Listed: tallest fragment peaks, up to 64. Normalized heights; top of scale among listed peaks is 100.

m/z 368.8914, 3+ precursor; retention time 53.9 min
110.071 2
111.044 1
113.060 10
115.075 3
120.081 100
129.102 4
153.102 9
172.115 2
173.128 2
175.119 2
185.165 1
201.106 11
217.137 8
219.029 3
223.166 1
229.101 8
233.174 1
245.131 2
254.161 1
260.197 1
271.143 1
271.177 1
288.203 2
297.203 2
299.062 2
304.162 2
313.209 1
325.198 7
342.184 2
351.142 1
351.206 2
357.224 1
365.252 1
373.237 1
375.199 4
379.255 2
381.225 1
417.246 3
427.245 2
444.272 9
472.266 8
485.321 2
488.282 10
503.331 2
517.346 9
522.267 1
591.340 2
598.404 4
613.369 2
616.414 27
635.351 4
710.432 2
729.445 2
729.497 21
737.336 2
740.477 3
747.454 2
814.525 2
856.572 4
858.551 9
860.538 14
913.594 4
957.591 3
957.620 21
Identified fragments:
y2: 260.197
y4: 517.346
y5: 616.414
y6: 729.497
y6++: 365.252
y7: 860.538
y8: 957.591
b2: 245.131
y5-H2O: 598.404
internal PM-CO: 201.106
internal PM: 229.101
internal PMI: 342.184
internal VTR: 357.224
internal VTRK: 485.321
immonium F: 120.081
Proposed sequence: FPMIVTRKL
Probability correct: 99%
Alternatives: n/a
Molecular formula: C52H89N13O11S | Calculated monoisotopic mass: 1103.6525 Da | Precursor mass error: -0.1 ppm | Matched intensity: 54% | Bond coverage: 6 of 8 | Protein: Leucine carboxyl methyltransferase 1 (LCMT1, Q9UIC8) | Residues: 123-131 | Residues whose order the peaks leave open: T6-R7, K8-L9
Probably mixed in: RPAFFAERL, 3+, precursor 369.54. Ions: b2 254.161, y2 288.203, b3 325.198, y3 417.246, b4 472.266, y4 488.282, y5 635.351

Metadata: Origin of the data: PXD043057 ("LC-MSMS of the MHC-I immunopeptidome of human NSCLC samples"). The biological source of the sample is Homo sapiens. The sample: material: lung tumor tissue; clinical group: non-small cell lung carcinoma; extract: MHC class I immunoprecipitation (W6/32), eluted peptides. Undigested sample; no protease applied. The measurements were made on orbitrap.